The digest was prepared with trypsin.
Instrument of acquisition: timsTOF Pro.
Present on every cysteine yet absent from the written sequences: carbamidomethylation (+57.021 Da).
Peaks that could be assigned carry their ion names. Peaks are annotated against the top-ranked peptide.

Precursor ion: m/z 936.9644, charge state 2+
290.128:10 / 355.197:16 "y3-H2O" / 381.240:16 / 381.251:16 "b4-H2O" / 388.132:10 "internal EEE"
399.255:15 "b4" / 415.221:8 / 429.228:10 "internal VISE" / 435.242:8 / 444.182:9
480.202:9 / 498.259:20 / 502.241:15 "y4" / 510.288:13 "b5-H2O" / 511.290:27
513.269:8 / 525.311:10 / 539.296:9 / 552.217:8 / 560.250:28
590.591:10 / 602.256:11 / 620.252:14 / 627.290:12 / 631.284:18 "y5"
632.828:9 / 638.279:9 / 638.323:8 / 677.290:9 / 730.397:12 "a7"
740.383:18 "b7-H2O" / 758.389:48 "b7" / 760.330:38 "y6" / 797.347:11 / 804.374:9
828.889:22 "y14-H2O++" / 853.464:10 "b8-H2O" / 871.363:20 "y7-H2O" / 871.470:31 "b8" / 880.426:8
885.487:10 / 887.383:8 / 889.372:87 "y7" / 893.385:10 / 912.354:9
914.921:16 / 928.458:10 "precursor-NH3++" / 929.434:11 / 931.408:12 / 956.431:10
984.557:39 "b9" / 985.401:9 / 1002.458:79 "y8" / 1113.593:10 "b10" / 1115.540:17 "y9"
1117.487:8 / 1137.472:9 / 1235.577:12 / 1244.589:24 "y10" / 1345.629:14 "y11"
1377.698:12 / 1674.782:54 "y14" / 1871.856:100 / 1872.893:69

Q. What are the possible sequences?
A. VVISETEILEEEEEPK
Posterior probability: 0.99
Also possible: none close

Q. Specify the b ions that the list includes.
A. b4, b7, b8, b9 and b10.

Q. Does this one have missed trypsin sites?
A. None present.

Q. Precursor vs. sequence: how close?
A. From the calculated m/z, 936.9699, an error of -5.8 ppm follows.

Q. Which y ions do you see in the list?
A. y4, y5, y6, y7, y8, y9, y10, y11 and y14.